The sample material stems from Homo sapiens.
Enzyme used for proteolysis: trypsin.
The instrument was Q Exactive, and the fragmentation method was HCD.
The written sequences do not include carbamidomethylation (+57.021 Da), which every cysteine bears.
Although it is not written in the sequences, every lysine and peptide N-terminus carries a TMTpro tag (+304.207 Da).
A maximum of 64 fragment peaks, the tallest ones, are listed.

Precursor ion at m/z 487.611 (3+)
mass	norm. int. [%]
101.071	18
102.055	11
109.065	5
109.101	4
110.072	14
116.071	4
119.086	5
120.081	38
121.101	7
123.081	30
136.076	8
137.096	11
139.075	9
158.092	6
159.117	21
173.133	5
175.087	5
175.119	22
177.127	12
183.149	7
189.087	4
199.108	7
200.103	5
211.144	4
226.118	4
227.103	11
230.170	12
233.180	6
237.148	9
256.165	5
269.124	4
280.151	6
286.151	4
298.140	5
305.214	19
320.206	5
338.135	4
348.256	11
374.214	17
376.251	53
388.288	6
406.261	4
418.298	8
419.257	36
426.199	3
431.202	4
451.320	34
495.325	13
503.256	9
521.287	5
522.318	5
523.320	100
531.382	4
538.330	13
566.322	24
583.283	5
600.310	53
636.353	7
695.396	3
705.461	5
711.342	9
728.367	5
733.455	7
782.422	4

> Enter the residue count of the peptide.
10 amino acid residues.

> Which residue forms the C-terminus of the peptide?
R (arginine).

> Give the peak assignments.
101.07 (imm Q), 102.06 (imm E), 120.08 (imm F), 158.09 (y1-NH3), 175.12 (y1), 183.15 (internal-PL-CO), 199.11 (internal-PE-CO), 200.10 (internal-AQ), 211.14 (internal-PL), 226.12 (internal-QP), 227.10 (internal-PE), 286.15 (y2-NH3), 298.14 (internal-PEA), 305.21 (cleaved tag), 348.26 (a1), 374.21 (y3), 376.25 (b1), 426.20 (internal-QPEA), 495.33 (a2), 503.26 (y4), 523.32 (b2), 583.28 (y5-NH3), 600.31 (y5), 705.46 (a4), 711.34 (y6-NH3), 728.37 (y6), 733.46 (b4)

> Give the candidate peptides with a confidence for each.
1. AFPLQPEAQR | 99%

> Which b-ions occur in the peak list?
b1, b2 and b4.

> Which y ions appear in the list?
y1, y3, y4, y5 and y6.

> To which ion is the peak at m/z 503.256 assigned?
The peak at m/z 503.256 is y4: the last 4 residues (EAQR), charge 1+.

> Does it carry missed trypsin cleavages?
Zero missed sites.